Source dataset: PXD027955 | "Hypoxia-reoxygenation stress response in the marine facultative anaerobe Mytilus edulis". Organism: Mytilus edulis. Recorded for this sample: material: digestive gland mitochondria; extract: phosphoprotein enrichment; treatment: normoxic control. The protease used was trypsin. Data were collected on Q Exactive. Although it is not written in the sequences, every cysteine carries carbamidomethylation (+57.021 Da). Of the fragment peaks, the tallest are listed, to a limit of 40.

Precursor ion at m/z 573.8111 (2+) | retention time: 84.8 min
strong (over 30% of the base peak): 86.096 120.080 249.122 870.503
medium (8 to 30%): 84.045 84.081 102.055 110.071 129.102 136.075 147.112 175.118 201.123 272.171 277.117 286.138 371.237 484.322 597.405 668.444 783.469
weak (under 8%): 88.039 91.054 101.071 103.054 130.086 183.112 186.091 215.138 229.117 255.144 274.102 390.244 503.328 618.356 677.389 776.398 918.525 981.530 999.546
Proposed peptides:
- FESDALLVPR | 0.99
Modifications: none
Elemental formula: C52H83N13O16
Calculated monoisotopic mass: 1145.6081 Da
Mass error: -0.4 ppm
Bond coverage: 9 of 9
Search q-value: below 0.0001
Protein match: APP (MEDL_24222, A0A8S3RNC5)
Taxon: Mytilus edulis
Neutral mass: 1145.608 Da
Order taken from the database: none
Labelled peaks: {"Imm-E-H2O": 84.045, "Imm-L/I": 86.096, "Imm-D": 88.039, "Imm-E": 102.055, "Imm-F": 120.080, "y1": 175.118, "a2": 249.122, "y2-NH3": 255.144, "y2": 272.171, "internal-SDA": 274.102, "b2": 277.117, "y3": 371.237, "y4": 484.322, "y5": 597.405, "y6": 668.444, "y7": 783.469, "y8": 870.503, "y9-H2O": 981.530, "y9": 999.546}